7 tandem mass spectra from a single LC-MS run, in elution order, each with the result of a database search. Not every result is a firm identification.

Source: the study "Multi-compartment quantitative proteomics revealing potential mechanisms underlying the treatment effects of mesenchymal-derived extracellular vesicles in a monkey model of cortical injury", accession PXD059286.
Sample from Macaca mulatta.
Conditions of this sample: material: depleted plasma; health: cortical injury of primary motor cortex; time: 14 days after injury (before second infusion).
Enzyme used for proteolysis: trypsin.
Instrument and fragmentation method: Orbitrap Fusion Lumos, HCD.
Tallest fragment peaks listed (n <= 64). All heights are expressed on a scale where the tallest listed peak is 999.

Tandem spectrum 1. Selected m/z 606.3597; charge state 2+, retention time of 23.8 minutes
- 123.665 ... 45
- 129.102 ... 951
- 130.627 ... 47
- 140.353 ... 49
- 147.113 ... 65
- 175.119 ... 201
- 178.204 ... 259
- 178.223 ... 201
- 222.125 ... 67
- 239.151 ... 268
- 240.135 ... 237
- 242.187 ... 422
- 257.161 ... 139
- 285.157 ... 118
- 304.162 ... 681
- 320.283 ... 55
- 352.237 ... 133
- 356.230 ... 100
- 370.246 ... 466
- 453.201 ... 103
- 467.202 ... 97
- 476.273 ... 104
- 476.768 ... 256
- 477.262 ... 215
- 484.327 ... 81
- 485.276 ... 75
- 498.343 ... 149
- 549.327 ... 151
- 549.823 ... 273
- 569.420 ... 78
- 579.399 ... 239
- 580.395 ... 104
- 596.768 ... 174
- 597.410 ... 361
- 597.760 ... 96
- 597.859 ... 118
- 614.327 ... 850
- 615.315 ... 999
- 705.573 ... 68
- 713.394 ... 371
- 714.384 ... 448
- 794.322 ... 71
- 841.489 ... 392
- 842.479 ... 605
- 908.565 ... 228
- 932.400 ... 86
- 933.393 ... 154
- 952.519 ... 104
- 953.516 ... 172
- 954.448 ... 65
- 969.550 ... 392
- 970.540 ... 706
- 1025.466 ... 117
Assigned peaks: {"175.119": "y1 +R", "304.162": "y2 +E", "615.315": "y5 +PVN[+0.9840]", "714.384": "y6 +V", "842.479": "y7 +K", "970.540": "y8 +Q", "549.823": "y9++ +K", "242.187": "b2 +LK", "370.246": "b3 +Q", "498.343": "b4 +K", "597.410": "b5 +V", "908.565": "b8 +PVN[+0.9840]", "952.519": "y8-H2O", "953.516": "y8-NH3", "476.768": "y8-H2O++", "477.262": "y8-NH3++", "352.237": "b3-H2O", "579.399": "b5-H2O", "580.395": "b5-NH3", "569.420": "a5", "597.859": "parent-NH3++", "257.161": "KQ internal", "356.230": "QKV internal", "484.327": "KQKV internal"}
Candidates:
1. LKQKVPVN[+0.9840]ER (near certain, 99%)
Error: +1.2 ppm
Cleavages seen: 7 of 9
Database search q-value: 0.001

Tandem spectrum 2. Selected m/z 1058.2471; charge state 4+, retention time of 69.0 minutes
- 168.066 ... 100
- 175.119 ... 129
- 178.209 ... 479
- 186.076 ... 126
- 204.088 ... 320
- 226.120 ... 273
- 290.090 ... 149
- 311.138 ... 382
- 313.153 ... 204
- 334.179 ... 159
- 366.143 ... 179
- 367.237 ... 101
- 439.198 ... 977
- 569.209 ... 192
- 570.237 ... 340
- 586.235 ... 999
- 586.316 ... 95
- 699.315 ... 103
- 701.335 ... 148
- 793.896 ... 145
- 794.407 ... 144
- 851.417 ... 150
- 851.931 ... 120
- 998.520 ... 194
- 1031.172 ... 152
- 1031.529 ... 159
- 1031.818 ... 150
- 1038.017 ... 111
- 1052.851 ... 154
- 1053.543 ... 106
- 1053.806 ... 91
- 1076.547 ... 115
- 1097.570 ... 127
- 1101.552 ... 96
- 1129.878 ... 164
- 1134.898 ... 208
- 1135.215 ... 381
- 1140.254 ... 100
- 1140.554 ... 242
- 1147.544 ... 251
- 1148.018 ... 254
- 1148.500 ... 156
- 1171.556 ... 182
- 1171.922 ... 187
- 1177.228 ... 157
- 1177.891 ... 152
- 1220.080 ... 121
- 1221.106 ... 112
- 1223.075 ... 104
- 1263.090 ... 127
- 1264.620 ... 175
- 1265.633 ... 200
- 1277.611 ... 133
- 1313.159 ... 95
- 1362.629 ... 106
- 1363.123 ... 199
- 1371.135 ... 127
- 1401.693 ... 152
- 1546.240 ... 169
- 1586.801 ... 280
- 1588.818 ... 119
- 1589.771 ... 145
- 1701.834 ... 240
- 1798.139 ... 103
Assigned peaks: {"175.119": "y1 +R", "1101.552": "y8", "1264.620": "y9 +Y", "1401.693": "y10 +H", "701.335": "y10++", "1586.801": "y12 +GK", "793.896": "y12++", "1701.834": "y13 +N[+0.9840]", "851.417": "y13++", "1362.629": "y22++", "1134.898": "y29+++", "1053.543": "b9", "1140.554": "b10 +S", "311.138": "b3-NH3", "439.198": "b4-NH3", "570.237": "b5-NH3", "313.153": "PQS internal", "367.237": "PVAV internal", "1265.633": "y9 iso1", "1363.123": "y22++ iso1"}
Candidates:
1. QAQQMIQPQSPVAVSQSKPGC[+57.0215]YDN[+0.9840]GKHYQINQQWER (toss-up, 60%)
2. something unlisted (toss-up, 40%)

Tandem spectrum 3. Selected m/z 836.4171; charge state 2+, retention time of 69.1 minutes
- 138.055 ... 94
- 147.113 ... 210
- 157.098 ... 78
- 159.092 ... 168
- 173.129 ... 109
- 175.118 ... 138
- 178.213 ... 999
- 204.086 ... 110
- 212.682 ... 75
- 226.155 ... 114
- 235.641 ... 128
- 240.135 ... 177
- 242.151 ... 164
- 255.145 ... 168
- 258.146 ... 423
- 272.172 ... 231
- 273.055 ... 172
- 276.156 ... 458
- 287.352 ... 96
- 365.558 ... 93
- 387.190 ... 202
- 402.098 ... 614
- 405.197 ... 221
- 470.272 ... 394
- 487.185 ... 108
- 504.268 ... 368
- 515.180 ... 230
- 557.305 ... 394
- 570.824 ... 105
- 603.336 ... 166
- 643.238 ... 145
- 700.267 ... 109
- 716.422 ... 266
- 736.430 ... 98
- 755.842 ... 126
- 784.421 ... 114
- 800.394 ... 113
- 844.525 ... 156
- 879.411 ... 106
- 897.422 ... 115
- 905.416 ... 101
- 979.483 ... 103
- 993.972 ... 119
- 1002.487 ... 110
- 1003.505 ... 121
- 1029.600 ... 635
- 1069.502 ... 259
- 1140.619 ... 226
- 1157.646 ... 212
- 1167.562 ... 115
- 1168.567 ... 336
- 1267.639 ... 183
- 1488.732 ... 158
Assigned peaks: {"147.113": "y1 +K", "276.156": "y2 +E", "405.197": "y3 +E", "504.268": "y4 +V", "603.336": "y5 +V", "716.422": "y6 +L", "844.525": "y7 +K", "1029.600": "y9 +GQ", "1157.646": "y10 +Q", "273.055": "b2 +C[+39.9949]E", "402.098": "b3 +E", "515.180": "b4 +L", "643.238": "b5 +Q", "700.267": "b6 +G", "1069.502": "b9 +QKL", "1168.567": "b10 +V", "1267.639": "b11 +V", "258.146": "y2-H2O", "387.190": "y3-H2O", "1140.619": "y10-NH3", "570.824": "y10-NH3++", "487.185": "a4", "242.151": "LQ internal"}
Candidates:
1. C[+39.9949]EELQGQKLVVEEK (likely, 75%)
2. something unlisted (long shot, 25%)

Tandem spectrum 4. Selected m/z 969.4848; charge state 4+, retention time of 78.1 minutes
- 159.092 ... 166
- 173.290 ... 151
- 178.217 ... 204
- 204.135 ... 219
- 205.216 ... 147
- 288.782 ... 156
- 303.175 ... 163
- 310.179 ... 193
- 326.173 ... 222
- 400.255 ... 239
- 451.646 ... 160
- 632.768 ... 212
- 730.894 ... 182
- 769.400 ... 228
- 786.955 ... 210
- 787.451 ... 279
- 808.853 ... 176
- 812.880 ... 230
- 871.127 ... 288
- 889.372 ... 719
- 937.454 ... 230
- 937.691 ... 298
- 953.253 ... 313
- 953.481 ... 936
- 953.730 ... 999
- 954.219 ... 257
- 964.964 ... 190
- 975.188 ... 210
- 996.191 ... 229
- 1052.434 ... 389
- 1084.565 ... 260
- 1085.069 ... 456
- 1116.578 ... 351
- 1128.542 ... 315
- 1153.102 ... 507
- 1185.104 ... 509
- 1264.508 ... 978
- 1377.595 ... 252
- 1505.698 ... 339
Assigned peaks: {"204.135": "y2 +GK", "400.255": "y4 +PV", "1116.578": "y19++", "1185.104": "y20++ +H", "889.372": "b7", "1052.434": "b8 +Y", "1264.508": "b10 +PD", "632.768": "b10++", "1377.595": "b11 +I", "1505.698": "b12 +K", "1153.102": "y20-CH4SO++", "812.880": "b13-H2O++", "964.964": "parent-NH3++++", "326.173": "PDI internal"}
Candidates:
1. C[+57.0215]SLRPC[+57.0215]DYPDIKHGGLYYESM[+15.9949]RRPYFPVPVGK with an M+1 precursor (likely, 75%)
2. C[+57.0215]SLRPC[+57.0215]DYPDIKHGGLYYESMRRPYFP[+15.9949]VPVGK with an M+1 precursor (long shot, 5%)
3. C[+57.0215]SLRPC[+57.0215]DYPDIKHGGLYYESMRRP[+15.9949]YFPVPVGK with an M+1 precursor (long shot, 5%)

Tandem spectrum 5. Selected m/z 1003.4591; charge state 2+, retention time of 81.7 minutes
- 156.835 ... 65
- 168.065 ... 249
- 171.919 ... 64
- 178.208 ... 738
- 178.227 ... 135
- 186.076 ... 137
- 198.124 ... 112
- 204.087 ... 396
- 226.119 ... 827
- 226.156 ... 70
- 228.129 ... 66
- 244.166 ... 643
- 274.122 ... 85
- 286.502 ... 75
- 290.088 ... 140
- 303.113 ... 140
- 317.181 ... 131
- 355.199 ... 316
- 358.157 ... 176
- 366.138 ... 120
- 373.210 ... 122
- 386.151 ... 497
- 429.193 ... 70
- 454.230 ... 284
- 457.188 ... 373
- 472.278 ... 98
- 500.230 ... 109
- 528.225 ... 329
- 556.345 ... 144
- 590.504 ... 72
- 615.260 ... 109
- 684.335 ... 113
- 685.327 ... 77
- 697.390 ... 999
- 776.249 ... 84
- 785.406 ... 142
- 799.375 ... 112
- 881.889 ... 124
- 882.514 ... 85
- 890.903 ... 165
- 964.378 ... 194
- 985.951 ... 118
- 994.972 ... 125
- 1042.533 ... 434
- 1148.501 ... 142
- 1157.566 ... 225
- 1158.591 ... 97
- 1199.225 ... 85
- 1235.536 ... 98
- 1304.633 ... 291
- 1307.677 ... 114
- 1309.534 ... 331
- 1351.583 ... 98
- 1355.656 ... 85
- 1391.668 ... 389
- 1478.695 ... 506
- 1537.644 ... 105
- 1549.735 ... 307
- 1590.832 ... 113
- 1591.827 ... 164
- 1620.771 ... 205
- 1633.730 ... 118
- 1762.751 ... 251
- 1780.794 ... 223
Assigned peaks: {"244.166": "y2 +PK", "373.210": "y3 +E", "472.278": "y4 +V", "697.390": "y6 +PQ", "882.514": "y8 +GK", "1042.533": "y9 +C[+57.0215]", "1157.566": "y10 +D", "1304.633": "y11 +F", "1391.668": "y12 +S", "1478.695": "y13 +S", "1549.735": "y14 +A", "1620.771": "y15 +A", "1780.794": "y16 +C[+57.0215]", "890.903": "y16++", "226.119": "b2 +PQ", "386.151": "b3 +C[+57.0215]", "457.188": "b4 +A", "528.225": "b5 +A", "615.260": "b6 +S", "964.378": "b9 +SFD", "1309.534": "b12 +C[+57.0215]GK", "1633.730": "b15 +PQV", "1762.751": "b16 +E", "881.889": "b16++", "226.156": "y2-H2O", "355.199": "y3-H2O", "198.124": "a2", "358.157": "a3", "429.193": "a4", "500.230": "a5", "303.113": "C[+57.0215]AA internal", "454.230": "PQVE internal"}
Candidates:
1. PQC[+57.0215]AASSFDC[+57.0215]GKPQVEPK (near certain, 99%)
Error: +0.1 ppm
Cleavages seen: 13 of 17
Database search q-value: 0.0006

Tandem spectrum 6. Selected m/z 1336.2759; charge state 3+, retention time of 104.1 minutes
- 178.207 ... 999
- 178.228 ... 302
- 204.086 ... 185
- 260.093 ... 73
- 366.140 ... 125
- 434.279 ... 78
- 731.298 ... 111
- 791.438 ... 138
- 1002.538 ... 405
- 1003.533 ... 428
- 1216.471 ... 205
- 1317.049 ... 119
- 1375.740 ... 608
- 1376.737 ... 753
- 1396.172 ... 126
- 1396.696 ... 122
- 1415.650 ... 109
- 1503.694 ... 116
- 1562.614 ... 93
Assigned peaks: {"791.438": "y7", "1003.533": "y9 +PN[+0.9840]", "1376.737": "y12 +PYI", "1396.172": "y24++", "260.093": "b3 +GDS", "1216.471": "b11"}
Candidates:
1. GDSVC[+57.0215]TESGWHPLPSC[+57.0215]EEKTC[+57.0215]NVPYIPN[+0.9840]GVYSPLR (toss-up, 50%)
2. something unlisted (toss-up, 50%)

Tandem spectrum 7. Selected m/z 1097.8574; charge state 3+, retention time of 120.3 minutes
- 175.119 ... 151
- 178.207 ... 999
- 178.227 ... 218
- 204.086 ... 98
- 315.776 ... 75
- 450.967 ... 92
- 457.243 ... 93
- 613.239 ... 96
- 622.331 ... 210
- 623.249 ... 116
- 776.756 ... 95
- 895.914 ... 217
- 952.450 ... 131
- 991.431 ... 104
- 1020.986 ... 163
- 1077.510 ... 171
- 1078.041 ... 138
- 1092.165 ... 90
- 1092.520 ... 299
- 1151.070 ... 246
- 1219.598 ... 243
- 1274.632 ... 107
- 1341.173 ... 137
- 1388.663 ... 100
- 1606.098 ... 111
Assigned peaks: {"175.119": "y1 +R", "622.331": "y10++", "895.914": "y15++", "952.450": "y16++ +I", "1020.986": "y17++ +H", "1077.510": "y18++ +L", "1151.070": "y19++ +F", "1219.598": "y20++ +H", "613.239": "b5", "991.431": "b8 +QLH", "1388.663": "b11 +FLH", "457.243": "y4-NH3", "1092.165": "parent-NH3+++"}
Candidates:
1. C[+57.0215]LN[-17.0265]NQQLHFLHIGSC[+57.0215]QDGRQLEWGLER (long shot, 10%)
2. C[+57.0215]LNN[-17.0265]QQLHFLHIGSC[+57.0215]QDGRQLEWGLER (long shot, 10%)
3. C[+57.0215]LNNQ[-17.0265]QLHFLHIGSC[+57.0215]QDGRQLEWGLER (long shot, 10%)
4. C[+57.0215]LNNQQ[-17.0265]LHFLHIGSC[+57.0215]QDGRQLEWGLER (long shot, 5%)
5. something unlisted (likely, 65%)